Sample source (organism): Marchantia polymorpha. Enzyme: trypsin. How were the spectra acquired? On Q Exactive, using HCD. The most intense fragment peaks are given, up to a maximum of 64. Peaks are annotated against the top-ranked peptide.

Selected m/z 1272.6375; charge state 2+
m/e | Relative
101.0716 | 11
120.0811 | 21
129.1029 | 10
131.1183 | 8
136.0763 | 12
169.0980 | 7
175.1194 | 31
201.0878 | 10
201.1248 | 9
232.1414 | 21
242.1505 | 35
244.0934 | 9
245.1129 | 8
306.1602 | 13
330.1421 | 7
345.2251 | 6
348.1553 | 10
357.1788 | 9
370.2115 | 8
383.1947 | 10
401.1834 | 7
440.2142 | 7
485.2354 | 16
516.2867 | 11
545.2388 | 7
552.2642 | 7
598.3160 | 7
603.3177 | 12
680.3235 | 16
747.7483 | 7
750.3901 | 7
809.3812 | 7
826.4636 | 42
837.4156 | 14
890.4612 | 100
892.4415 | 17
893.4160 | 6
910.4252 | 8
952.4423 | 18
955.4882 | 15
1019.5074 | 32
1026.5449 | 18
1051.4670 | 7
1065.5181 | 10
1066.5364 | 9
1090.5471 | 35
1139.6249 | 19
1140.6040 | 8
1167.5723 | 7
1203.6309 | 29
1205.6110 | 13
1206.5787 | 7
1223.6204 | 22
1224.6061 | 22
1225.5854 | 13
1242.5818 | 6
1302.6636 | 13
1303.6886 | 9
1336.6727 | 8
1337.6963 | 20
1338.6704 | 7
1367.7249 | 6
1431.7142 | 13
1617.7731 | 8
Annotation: 175.1194 is y1, 306.1602 is y2, 552.2642 is y4, 680.3235 is y5, 890.4612 is y7, 1019.5074 is y8, 1090.5471 is y9, 1203.6309 is y10, 1431.7142 is y12, 242.1505 is b2, 370.2115 is b3, 485.2354 is b4, 598.3160 is b5, 1242.5818 is b10, 826.4636 is y7-CH4SO, 1026.5449 is y9-CH4SO, 1139.6249 is y10-CH4SO, 809.3812 is b7-NH3, 910.4252 is b8-NH3, 330.1421 is NNT internal, 357.1788 is QDL internal, 101.0716 is Q immonium
Best hit: LQQDLNNTWEVLAEPIQM(ox)VMR (fairly confident)
PTMs: oxidation on M18
Elemental formula: C110H178N30O35S2
Calculated mass: 2543.2512 Da
Mass error: +3.6 ppm
Matched intensity: 51%
From protein: Adenylosuccinate lyase (AXG93_2752s1670, A0A176VV32)
Protein positions: 469-489
Taxon: Marchantia polymorpha
Neutral mass: 2543.260 Da
Order not fixed by the main ion series: L1-Q2, N6-W9, P15-I16, M18-V19